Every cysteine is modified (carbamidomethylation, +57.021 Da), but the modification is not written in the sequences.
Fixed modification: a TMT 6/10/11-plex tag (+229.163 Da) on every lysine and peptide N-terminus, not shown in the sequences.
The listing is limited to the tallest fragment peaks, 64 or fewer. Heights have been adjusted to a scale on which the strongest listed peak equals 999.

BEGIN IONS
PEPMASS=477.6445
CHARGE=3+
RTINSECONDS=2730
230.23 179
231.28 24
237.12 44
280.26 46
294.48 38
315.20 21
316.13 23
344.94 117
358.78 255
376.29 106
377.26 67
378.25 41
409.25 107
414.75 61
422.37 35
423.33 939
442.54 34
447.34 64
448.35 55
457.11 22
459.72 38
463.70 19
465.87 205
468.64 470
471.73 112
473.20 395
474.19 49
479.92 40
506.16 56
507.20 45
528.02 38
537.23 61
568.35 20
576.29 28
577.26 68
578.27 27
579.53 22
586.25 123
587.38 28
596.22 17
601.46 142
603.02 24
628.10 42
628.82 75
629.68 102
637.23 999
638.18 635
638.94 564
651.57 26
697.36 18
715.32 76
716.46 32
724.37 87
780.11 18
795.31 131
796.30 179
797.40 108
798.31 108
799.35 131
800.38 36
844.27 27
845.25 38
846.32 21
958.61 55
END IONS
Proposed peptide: SRIERALK
Posterior probability: 95%
Not ruled out: none
Mods: only the fixed ones | Molecular formula: C57[13C]8H117N17[15N]2O16 | Monoisotopic mass: 1429.9135 Da | Error: -1.3 ppm | Explained intensity: 26% | Backbone bonds with an ion: 4 of 7 | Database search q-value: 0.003 | Order not fixed by the main ion series: S1-R2, R5-L7
Annotated peaks: y4^2 (358.78); y1 (376.29); y5^2 (423.33); b2 (473.20); b2 iso1 (474.19); y6^2 (479.92); b3 (586.25); b3 iso1 (587.38); b4 (715.32); y6 (958.61)

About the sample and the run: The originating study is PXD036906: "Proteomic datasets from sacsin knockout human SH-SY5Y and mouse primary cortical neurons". Sample species: Mus musculus. The enzyme used for digestion was trypsin. Fragmented by CID. The fragment scans are low resolution (about ±0.5 m/z).